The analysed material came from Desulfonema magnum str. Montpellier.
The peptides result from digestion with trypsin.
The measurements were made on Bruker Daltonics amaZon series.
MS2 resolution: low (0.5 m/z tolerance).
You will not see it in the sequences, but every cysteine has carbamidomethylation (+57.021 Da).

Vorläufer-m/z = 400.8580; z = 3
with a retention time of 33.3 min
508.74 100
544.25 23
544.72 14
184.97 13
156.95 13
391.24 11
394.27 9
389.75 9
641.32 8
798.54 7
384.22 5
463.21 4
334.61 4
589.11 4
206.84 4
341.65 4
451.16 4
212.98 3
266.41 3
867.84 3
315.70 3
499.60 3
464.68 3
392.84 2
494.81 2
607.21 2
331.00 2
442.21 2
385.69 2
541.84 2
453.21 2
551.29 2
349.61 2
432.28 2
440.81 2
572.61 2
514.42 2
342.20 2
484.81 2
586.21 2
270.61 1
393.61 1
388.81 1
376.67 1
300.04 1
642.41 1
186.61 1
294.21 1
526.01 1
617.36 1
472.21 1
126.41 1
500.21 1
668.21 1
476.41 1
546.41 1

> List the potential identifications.
LADMEVEHEK
Estimated confidence: very high, 99%

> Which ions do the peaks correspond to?
- a2, 156.95
- b2, 184.97
- y7-H2O 2+, 442.21
- y7 2+, 451.16
- b8 2+, 463.21
- y8 2+, 508.74
- y9 2+, 544.25
- y5, 641.32
- y5 M+1, 642.41

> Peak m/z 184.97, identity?
The ion b2 gives the peak at m/z 184.97; it corresponds to the first 2 residues (LA), charge 1+.

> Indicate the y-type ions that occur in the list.
y5, y7, y8 and y9.